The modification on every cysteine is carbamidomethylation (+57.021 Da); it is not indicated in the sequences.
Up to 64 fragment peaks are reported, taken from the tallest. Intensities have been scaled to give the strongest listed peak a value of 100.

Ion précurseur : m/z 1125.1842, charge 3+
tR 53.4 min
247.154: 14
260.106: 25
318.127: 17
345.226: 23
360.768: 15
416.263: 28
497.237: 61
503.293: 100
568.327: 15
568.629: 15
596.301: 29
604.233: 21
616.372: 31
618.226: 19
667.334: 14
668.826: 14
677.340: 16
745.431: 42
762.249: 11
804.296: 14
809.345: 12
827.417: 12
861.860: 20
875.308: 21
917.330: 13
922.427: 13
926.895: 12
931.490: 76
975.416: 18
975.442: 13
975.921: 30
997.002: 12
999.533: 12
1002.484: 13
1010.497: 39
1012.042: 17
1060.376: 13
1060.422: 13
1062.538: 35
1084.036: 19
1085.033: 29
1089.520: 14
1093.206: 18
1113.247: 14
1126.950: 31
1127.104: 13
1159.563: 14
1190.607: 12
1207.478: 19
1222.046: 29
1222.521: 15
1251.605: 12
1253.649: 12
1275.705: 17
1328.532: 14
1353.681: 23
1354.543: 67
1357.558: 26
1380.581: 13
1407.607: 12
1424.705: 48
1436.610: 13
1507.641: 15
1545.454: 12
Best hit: LCGGDDDAAGQFFPEAAQVAYQMWELSAVAR
Match probability: 0.99
Mods: only the fixed ones
Formula: C148H217N39O48S2
Monoisotopic mass: 3372.5180 Da
Precursor error: +3.8 ppm
Bonds covered: 15 of 30
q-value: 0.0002
Residues the ladder does not order: L1-D6, D7-A8, G10-F12, P14-V19, V29-R31
Interpreted peaks:
247.154: 14 = unassigned
260.106: 25 = int. QM
318.127: 17 = int. MW
345.226: 23 = y3
360.768: 15 = unassigned
416.263: 28 = y4
497.237: 61 = int. PEAAQ
503.293: 100 = y5
568.327: 15 = unassigned
568.629: 15 = unassigned
596.301: 29 = unassigned
604.233: 21 = unassigned
616.372: 31 = y6
618.226: 19 = b6
667.334: 14 = unassigned
668.826: 14 = y11-NH3++
677.340: 16 = y11++
745.431: 42 = y7
762.249: 11 = unassigned
804.296: 14 = b8
809.345: 12 = unassigned
827.417: 12 = unassigned
861.860: 20 = unassigned
875.308: 21 = b9
917.330: 13 = unassigned
922.427: 13 = unassigned
926.895: 12 = unassigned
931.490: 76 = y8
975.416: 18 = unassigned
975.442: 13 = unassigned
975.921: 30 = unassigned
997.002: 12 = unassigned
999.533: 12 = unassigned
1002.484: 13 = unassigned
1010.497: 39 = y18++
1012.042: 17 = unassigned
1060.376: 13 = unassigned
1060.422: 13 = unassigned
1062.538: 35 = y9
1084.036: 19 = y19++
1085.033: 29 = unassigned
1089.520: 14 = unassigned
1093.206: 18 = unassigned
1113.247: 14 = unassigned
1126.950: 31 = unassigned
1127.104: 13 = unassigned
1159.563: 14 = unassigned
1190.607: 12 = y10
1207.478: 19 = b12
1222.046: 29 = unassigned
1222.521: 15 = unassigned
1251.605: 12 = unassigned
1253.649: 12 = unassigned
1275.705: 17 = unassigned
1328.532: 14 = unassigned
1353.681: 23 = y11
1354.543: 67 = b13
1357.558: 26 = unassigned
1380.581: 13 = unassigned
1407.607: 12 = unassigned
1424.705: 48 = y12
1436.610: 13 = unassigned
1507.641: 15 = unassigned
1545.454: 12 = unassigned

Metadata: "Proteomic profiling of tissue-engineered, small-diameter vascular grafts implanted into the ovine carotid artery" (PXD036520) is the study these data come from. Sample from Ovis aries. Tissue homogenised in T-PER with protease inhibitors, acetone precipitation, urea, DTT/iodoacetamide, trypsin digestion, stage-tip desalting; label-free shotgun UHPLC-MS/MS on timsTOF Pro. Proteins were proteolysed with trypsin. MS used: timsTOF Pro.